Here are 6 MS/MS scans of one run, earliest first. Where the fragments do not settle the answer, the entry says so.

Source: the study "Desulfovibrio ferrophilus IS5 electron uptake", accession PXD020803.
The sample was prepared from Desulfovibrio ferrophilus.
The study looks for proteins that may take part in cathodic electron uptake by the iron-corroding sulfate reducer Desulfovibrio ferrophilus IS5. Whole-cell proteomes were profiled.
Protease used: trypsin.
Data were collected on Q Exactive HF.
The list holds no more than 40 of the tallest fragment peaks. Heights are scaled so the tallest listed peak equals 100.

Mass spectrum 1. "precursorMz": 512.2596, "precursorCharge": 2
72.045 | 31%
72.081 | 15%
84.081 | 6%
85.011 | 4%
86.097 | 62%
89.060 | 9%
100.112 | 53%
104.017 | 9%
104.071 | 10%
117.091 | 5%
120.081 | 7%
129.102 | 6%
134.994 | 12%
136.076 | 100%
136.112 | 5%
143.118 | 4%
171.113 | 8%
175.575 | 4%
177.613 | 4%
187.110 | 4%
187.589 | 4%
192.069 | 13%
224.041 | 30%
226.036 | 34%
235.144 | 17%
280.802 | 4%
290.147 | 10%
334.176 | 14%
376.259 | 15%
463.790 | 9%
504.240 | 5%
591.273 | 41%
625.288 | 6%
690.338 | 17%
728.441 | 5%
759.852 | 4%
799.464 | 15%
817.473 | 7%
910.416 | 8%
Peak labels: [(290.147, "y2"), (504.240, "y4"), (591.273, "y5"), (690.338, "y6"), (910.416, "y8"), (171.113, "b2"), (334.176, "b3"), (143.118, "a2"), (72.081, "imm V"), (86.097, "imm L/I"), (136.076, "imm Y")]
Top candidate: LGYVSVDRD - 99%
Explained intensity: 46%; Source protein: Porin (DFE_1517, A0A2Z6AYH9); Location: 407-415; Peptide ends: one end was not made by the enzyme; Stretches of unproven order: V6-D7, R8-D9

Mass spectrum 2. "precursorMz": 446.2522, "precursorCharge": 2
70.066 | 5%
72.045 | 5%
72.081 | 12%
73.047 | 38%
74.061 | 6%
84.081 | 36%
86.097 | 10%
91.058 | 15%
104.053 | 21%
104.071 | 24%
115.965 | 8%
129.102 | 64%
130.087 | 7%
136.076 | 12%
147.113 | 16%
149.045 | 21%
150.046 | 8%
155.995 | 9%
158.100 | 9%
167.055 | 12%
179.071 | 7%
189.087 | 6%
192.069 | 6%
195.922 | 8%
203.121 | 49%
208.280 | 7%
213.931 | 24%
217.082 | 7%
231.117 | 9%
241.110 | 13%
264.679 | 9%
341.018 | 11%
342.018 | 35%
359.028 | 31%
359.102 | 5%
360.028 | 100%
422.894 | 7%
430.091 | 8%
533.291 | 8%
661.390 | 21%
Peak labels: [(147.113, "y1"), (533.291, "y5"), (661.390, "y6"), (231.117, "b2"), (129.102, "y1-18"), (130.087, "y1-17"), (203.121, "a2"), (72.081, "imm V"), (84.081, "imm K-17"), (104.053, "imm M")]
Top candidate: MVKEVASK - 60%

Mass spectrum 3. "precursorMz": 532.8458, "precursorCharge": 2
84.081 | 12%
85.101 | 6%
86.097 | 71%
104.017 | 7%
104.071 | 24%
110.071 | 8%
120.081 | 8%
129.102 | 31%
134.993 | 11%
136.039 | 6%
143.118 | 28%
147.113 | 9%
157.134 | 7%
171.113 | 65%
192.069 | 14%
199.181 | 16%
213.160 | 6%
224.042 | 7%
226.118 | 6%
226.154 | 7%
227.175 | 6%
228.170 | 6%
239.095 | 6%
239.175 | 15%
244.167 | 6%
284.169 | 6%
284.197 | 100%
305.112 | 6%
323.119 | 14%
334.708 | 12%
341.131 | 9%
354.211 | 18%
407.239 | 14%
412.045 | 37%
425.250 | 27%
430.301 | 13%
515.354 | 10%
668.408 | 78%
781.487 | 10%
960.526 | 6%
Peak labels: [(147.113, "y1"), (244.167, "y2"), (668.408, "y7"), (334.708, "y7^2+"), (781.487, "y8"), (171.113, "b2"), (284.197, "b3"), (129.102, "y1-18"), (226.154, "y2-18"), (143.118, "a2"), (199.181, "int. LI-28"), (213.160, "int. VL"), (226.118, "int. PGA"), (227.175, "int. LI"), (354.211, "int. PGAK"), (425.250, "int. PGAKA"), (84.081, "imm K-17"), (86.097, "imm L/I")]
Top candidate: AVLIPGAKAPK - 99%
Explained intensity: 68%; Source protein: Alanine dehydrogenase (DFE_2699, A0A2Z6B1S4); Location: 236-246; Peptide ends: one end was not made by the enzyme; Stretches of unproven order: A1-V2, P5-A9

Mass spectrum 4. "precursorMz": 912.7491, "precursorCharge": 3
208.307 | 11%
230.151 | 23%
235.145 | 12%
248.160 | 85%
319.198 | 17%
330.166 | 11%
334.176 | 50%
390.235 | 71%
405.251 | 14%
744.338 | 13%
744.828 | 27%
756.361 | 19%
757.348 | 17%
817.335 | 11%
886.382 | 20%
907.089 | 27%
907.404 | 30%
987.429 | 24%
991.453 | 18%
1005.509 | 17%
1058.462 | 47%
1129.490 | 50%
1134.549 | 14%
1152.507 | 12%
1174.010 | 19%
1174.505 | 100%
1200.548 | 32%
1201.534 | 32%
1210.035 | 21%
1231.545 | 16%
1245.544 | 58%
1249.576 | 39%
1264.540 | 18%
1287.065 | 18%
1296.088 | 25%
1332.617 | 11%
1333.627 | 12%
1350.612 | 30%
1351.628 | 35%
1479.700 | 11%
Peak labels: [(248.160, "y2"), (319.198, "y3"), (390.235, "y4"), (757.348, "y7"), (886.382, "y8"), (987.429, "y9"), (1058.462, "y10"), (1129.490, "y11"), (1200.548, "y12"), (744.338, "y14^2+"), (1152.507, "y21^2+"), (334.176, "b3"), (1005.509, "b9"), (1134.549, "b10"), (1249.576, "b11"), (1350.612, "b12"), (1174.010, "b21^2+"), (230.151, "y2-18"), (1231.545, "b11-18"), (1332.617, "b12-18"), (1287.065, "b24-17^2+"), (907.089, "parent-17^3+"), (1333.627, "b12-18 isotope")]
Top candidate: LGYVSVDRDEDTWAAATEETDAATK with a sodium ion in place of a proton (+21.982 Da); the site is not settled - 90%
Source protein: Porin (DFE_1517, A0A2Z6AYH9); Location: 407-431

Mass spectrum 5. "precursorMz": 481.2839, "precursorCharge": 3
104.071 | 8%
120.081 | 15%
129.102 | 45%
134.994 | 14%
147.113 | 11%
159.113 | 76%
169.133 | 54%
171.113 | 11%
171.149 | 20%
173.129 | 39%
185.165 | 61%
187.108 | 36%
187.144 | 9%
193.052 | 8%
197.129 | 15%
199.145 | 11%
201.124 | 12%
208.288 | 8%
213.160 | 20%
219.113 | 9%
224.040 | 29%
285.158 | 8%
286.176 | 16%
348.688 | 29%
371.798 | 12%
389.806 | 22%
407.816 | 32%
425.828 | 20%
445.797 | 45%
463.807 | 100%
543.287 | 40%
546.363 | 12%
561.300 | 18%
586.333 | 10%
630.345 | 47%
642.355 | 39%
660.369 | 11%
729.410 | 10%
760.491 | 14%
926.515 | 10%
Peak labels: [(147.113, "y1"), (561.300, "y6"), (660.369, "y7"), (187.108, "b2"), (286.176, "b3"), (129.102, "y1-18"), (201.124, "y2-17"), (543.287, "y6-18"), (642.355, "y7-18"), (926.515, "y11-18"), (159.113, "a2"), (285.158, "int. GAGV")]
Top candidate: SVVVLGAGVVGTNAAK - 85%
Explained intensity: 32%; Source protein: Alanine dehydrogenase (DFE_2699, A0A2Z6B1S4); Location: 168-183; Peptide ends: one end was not made by the enzyme; Stretches of unproven order: S1-V2, V4-V9, G11-A15

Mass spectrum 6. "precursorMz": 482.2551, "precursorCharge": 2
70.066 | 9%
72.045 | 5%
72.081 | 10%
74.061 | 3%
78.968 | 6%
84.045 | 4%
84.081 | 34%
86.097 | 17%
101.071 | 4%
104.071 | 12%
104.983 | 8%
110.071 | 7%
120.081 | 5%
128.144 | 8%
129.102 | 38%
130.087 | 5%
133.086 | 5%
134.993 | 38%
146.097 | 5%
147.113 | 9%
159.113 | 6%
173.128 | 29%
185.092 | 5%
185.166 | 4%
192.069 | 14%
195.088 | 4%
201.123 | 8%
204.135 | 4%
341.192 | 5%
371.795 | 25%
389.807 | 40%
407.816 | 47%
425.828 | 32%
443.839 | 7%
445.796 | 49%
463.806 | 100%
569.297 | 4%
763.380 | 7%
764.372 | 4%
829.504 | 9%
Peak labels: [(147.113, "y1"), (204.135, "y2"), (341.192, "y3"), (569.297, "y5"), (763.380, "y7"), (201.123, "b2"), (129.102, "y1-18"), (130.087, "y1-17"), (74.061, "a1"), (173.128, "a2"), (72.081, "imm V"), (84.081, "imm K-17"), (86.097, "imm L/I"), (110.071, "imm H")]
Top candidate: TVGHIDHGK - 80%